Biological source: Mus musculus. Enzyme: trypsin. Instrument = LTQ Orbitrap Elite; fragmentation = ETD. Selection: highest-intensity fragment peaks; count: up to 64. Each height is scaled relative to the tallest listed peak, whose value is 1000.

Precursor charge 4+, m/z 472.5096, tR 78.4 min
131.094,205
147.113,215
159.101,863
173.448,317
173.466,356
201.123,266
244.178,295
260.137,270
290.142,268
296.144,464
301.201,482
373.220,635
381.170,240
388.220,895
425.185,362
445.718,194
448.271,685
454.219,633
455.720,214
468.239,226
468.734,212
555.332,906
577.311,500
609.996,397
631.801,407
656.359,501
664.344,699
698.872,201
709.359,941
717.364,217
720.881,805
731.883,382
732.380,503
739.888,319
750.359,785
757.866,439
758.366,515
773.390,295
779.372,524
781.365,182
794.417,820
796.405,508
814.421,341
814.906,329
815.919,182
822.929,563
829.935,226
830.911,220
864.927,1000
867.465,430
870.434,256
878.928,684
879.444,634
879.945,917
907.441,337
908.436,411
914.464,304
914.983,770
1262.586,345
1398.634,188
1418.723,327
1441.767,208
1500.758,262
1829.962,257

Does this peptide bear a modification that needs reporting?
Modifications to report: none.

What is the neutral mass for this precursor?
Evaluating 4 × (m/z − 1.00728) gives 1886.009 Da.

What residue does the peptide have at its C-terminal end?
Residue: lysine (K).

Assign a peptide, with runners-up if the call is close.
* VLLQRDPNRDSEFGLK (0.99)

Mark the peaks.
z1 = 131.094, y1 = 147.113, z2 = 244.178, z3 = 301.201, z4 = 448.271, z8++ = 468.239, c9++ = 555.332, z5 = 577.311, c11++ = 656.359, z6 = 664.344, z12++ = 709.359, c12++ = 720.881, z13++ = 773.390, z7 = 779.372, c13++ = 794.417, c14++ = 822.929, z14++ = 829.935

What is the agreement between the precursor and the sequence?
The expected m/z is 472.5075, making the error +4.4 ppm.

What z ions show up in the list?
z1, z2, z3, z4, z5, z6, z7, z8, z12, z13 and z14.